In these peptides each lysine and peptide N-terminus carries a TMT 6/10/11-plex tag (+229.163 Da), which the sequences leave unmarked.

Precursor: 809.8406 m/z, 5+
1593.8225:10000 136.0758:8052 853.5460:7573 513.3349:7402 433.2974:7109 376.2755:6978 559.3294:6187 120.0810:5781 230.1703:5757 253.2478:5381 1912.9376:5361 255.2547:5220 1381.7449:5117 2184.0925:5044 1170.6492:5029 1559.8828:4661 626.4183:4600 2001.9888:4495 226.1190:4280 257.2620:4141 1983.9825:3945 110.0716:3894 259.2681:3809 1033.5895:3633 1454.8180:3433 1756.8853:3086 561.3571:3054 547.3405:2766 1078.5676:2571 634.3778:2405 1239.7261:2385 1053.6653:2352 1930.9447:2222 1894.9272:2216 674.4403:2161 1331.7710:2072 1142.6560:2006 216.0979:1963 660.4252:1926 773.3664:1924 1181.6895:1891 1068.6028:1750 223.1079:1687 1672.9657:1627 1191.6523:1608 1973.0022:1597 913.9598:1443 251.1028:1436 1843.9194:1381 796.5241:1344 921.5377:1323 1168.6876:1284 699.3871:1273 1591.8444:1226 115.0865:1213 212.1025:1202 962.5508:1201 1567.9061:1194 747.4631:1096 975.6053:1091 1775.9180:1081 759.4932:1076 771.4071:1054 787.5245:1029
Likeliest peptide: YLQINTAHPNPDYSSAISYLISQADSIGGILHK (0.90)
PTMs: only the fixed ones
Elemental formula: C177[13C]8H288N44[15N]2O55
Theoretical neutral mass: 4044.1362 Da
Precursor mass error: +7.5 ppm
Matched intensity: 58%
Bonds covered: 21 of 32
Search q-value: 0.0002
Precursor neutral mass: 4044.167 Da
Ion assignments: imm. H at 110.0716 | imm. Y at 136.0758 | int. PN at 212.1025 | int. NT at 216.0979 | int. YS-CO at 223.1079 | intact tag at 230.1703 | int. YS at 251.1028 | y1 at 376.2755 | y2 at 513.3349 | y3 at 626.4183 | b3 at 634.3778 | b4 at 747.4631 | y5 at 796.5241 | y6 at 853.5460 | b6 at 962.5508 | b7 at 1033.5895 | y8 at 1053.6653 | a8 at 1142.6560 | y9 at 1168.6876 | b8 at 1170.6492 | y10 at 1239.7261 | b10 at 1381.7449 | y12 at 1454.8180 | y13 at 1567.9061 | b12 at 1593.8225 | b13 at 1756.8853 | b14 at 1843.9194 | b15-H2O at 1912.9376 | b15 at 1930.9447 | b16-H2O at 1983.9825 | b16 at 2001.9888 | b18-H2O at 2184.0925

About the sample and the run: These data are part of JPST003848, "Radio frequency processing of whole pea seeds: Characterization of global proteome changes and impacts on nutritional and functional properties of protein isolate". Derived from Lathyrus oleraceus subsp. oleraceus. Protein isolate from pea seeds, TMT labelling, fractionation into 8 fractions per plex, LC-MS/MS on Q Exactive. Recorded for this sample: material: seed protein isolate. Digestion of the proteins employed trypsin. MS/MS acquired on Q Exactive.